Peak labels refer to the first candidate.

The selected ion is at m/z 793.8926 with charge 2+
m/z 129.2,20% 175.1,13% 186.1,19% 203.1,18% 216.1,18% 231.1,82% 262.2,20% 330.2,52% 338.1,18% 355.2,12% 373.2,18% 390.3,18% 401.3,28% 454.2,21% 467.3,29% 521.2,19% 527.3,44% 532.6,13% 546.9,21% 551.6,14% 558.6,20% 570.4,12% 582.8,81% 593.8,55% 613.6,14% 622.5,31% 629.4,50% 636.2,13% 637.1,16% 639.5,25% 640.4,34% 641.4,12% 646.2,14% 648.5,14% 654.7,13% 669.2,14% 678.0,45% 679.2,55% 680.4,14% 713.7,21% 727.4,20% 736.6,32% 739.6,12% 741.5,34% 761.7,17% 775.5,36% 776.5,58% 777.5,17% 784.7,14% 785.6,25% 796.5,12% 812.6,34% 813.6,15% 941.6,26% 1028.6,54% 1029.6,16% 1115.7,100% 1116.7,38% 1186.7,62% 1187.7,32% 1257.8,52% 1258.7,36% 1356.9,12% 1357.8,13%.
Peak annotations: 175.1 (y1 +R), 262.2 (y2 +S), 390.3 (y3 +Q), 527.3 (y4 +H), 640.4 (y5 +L), 741.5 (y6 +T), 812.6 (y7 +A), 941.6 (y8 +E), 1028.6 (y9 +S), 1115.7 (y10 +S), 558.6 (y10^2), 1186.7 (y11 +A), 593.8 (y11^2), 1257.8 (y12 +A), 629.4 (y12^2), 1356.9 (y13 +V), 679.2 (y13^2), 231.1 (b2 +TE), 330.2 (b3 +V), 401.3 (b4 +A), 775.5 (b8), 622.5 (y5-18), 203.1 (a2), 373.2 (a4 or y3-17), 641.4 (y5+i), 813.6 (y7+i), 1029.6 (y9+i), 1116.7 (y10+i), 1187.7 (y11+i), 1258.7 (y12+i), 1357.8 (y13+i)
Sequence: TEVAASSEATLHQSR, probability 0.99
Elemental formula: C64H107N21O26 | Calculated mass: 1585.7696 Da | Explained intensity: 61% | Backbone bonds with an ion: 13 of 14 | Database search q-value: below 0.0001 | Protein match: Uncharacterized protein (TGME49_244600, S8GPT0) | Protein positions: 397-411 | Precursor neutral mass: 1585.771 Da

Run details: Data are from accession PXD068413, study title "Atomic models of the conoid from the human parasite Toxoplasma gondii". The sample comes from Toxoplasma gondii. The protein sample was treated with trypsin for digestion. MS instrument: Orbitrap Eclipse. Low-resolution MS/MS; allow 0.5 m/z on fragment masses.